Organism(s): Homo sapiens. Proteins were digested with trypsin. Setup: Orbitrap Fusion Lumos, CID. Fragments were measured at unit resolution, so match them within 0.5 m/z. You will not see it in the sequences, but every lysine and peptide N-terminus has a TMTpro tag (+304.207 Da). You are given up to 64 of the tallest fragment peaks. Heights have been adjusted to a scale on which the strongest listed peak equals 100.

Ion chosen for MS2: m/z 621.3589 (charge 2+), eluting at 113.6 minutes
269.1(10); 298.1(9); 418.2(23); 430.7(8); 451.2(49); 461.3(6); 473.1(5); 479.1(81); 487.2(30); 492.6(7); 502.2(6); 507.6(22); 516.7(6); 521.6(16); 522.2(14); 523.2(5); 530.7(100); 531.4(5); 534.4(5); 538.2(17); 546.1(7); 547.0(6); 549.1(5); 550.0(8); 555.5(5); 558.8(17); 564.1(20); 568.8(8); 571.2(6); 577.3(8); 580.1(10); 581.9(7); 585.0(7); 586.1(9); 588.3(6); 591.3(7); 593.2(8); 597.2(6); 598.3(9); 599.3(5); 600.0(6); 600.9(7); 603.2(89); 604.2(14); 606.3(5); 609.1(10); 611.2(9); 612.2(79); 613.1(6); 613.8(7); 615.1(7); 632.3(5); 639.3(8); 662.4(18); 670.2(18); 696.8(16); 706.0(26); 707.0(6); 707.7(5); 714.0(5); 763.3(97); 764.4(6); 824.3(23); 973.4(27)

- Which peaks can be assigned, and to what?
  763.3: b4, 479.1: y4, 612.2: parent-18^2+, 487.2: a2, 973.4: b6, 418.2: b1, 824.3: y7, 662.4: b3, 269.1: y2, 580.1: y5, 764.4: b4 iso1

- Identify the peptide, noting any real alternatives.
  LPFTPLSY
Match probability: 90%

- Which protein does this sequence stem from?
  Calcium load-activated calcium channel (TMCO1, Q9UM00), residues 168 to 175.